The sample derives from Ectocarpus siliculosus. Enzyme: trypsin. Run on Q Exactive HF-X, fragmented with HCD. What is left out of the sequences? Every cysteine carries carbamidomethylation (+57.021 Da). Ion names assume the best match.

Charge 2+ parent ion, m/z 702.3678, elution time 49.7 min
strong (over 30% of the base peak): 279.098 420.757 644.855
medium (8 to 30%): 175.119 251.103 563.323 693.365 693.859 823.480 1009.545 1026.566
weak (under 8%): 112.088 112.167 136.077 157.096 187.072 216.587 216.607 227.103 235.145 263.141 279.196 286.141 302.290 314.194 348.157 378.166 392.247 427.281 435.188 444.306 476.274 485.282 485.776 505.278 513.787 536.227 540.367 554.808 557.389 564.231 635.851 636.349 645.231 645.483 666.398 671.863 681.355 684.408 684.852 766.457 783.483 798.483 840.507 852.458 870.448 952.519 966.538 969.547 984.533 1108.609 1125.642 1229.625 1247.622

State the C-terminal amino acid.
Arginine (R)

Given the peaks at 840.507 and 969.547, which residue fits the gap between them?
Spacing 129.040 -> glutamate (E), residue mass 129.043.

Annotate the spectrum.
y1 at 175.119, y3 at 444.306, y4 at 557.389, y6 at 783.483, y6 2+ at 392.247, y7 at 840.507, y7 2+ at 420.757, y8 at 969.547, y8 2+ at 485.282, y9 at 1026.566, y9 2+ at 513.787, y10 at 1125.642, y10 2+ at 563.323, y11 2+ at 644.855, b2 at 279.098, b3 at 378.166, b4 at 435.188, b5 at 564.231, b11 at 1229.625, y2-NH3 at 314.194, y3-NH3 at 427.281, y4-NH3 at 540.367, y6-NH3 at 766.457, y7-NH3 at 823.480, y8-NH3 at 952.519, y8-H2O 2+ at 476.274, y9-NH3 at 1009.545, y9-NH3 2+ at 505.278, y10-NH3 at 1108.609, y10-NH3 2+ at 554.808, y11-H2O 2+ at 635.851, y11-NH3 2+ at 636.349, a2 at 251.103, p-H2O 2+ at 693.365, p-NH3 2+ at 693.859, internal VG at 157.096, internal GE at 187.072, internal PE at 227.103, internal YV-CO at 235.145, internal YV at 263.141, internal VGE at 286.141, imm R-NH3 at 112.088, imm Y at 136.077

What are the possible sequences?
#1 DYVGEGPEILRR - 99%